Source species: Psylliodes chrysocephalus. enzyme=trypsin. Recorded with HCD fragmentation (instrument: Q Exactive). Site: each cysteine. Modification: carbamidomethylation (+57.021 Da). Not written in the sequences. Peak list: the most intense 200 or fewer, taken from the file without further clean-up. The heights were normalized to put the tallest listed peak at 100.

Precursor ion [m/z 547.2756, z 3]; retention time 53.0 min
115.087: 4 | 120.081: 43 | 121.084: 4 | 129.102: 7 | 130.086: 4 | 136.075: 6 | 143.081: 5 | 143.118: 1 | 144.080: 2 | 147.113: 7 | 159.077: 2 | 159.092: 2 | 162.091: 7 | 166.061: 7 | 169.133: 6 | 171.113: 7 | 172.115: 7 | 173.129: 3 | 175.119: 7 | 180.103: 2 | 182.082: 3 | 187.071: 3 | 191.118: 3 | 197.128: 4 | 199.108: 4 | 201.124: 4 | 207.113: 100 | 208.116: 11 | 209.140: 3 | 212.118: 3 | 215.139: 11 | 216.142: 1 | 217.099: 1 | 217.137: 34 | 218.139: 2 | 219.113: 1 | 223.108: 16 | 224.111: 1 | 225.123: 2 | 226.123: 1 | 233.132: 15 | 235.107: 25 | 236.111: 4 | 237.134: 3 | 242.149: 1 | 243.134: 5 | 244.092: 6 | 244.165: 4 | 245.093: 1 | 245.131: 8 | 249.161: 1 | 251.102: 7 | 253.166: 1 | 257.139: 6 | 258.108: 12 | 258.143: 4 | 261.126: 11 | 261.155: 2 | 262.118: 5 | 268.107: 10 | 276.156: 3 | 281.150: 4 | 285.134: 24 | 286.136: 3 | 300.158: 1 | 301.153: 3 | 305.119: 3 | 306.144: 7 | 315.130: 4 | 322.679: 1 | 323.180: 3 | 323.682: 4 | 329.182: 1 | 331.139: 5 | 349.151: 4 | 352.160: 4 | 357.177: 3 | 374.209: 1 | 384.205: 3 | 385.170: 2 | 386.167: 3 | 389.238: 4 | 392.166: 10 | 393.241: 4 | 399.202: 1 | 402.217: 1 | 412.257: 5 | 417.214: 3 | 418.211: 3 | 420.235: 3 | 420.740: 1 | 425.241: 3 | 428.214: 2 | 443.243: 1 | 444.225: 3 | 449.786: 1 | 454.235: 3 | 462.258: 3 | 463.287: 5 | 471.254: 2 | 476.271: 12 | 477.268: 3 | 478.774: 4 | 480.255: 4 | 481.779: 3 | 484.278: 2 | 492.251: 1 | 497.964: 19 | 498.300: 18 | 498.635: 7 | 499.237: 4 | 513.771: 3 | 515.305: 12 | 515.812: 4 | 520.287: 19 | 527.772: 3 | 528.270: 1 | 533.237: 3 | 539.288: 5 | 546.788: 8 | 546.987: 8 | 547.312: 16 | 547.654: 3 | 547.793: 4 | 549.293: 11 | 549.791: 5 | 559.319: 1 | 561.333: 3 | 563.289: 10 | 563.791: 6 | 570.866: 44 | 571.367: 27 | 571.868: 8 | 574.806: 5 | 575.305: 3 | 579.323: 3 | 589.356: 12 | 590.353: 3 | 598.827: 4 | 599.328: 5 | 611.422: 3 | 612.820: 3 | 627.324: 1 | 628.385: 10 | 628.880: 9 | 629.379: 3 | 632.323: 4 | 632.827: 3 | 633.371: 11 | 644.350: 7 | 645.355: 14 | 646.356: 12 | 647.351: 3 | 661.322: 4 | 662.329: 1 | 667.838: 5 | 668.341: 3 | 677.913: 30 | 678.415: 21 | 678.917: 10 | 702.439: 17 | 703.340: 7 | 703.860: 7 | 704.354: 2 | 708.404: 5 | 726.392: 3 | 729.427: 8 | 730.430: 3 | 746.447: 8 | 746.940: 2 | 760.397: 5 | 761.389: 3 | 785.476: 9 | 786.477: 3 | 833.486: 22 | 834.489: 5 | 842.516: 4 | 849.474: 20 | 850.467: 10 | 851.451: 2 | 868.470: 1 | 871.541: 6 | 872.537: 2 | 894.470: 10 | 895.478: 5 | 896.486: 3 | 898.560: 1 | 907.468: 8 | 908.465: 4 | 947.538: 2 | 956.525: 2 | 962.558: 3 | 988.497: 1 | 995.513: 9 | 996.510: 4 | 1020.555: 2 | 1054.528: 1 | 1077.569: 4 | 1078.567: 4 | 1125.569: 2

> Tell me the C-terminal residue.
Tyrosine [Y].

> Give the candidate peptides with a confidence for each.
SFAADAGLFVKDHVY (very high)

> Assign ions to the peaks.
ion	m/z
imm(F)	120.081
imm(F) iso1	121.084
imm(Y)	136.075
y1	182.082
a2	207.113
a2 iso1	208.116
b2-18	217.099
b2	235.107
b2 iso1	236.111
internal AGL	242.149
internal DAG	244.092
internal DAG iso1	245.093
internal AAD	258.108
y2	281.150
b3	306.144
internal ADAG	315.130
internal DHV	352.160
internal DAGL	357.177
y3	418.211
y7^2	454.235
internal VKDH	480.255
y4	533.237
y9^2	539.288
y10^2	574.806
y10^2 iso1	575.305
y11^2	632.323
y11^2 iso1	632.827
y5	661.322
y5 iso1	662.329
y12^2	667.838
y12^2 iso1	668.341
y6	760.397
y7	907.468
y7 iso1	908.465
y8	1020.555
y9	1077.569
y9 iso1	1078.567
Likely also present: MLM(+15.99)ILSLEK, 2+, precursor 547.30. Ions: y1 147.113, b2 245.131, y2 276.156, y3 389.238, b3 392.166, y4 476.271, y5 589.356, y6 702.439, y7 849.474, y8 962.558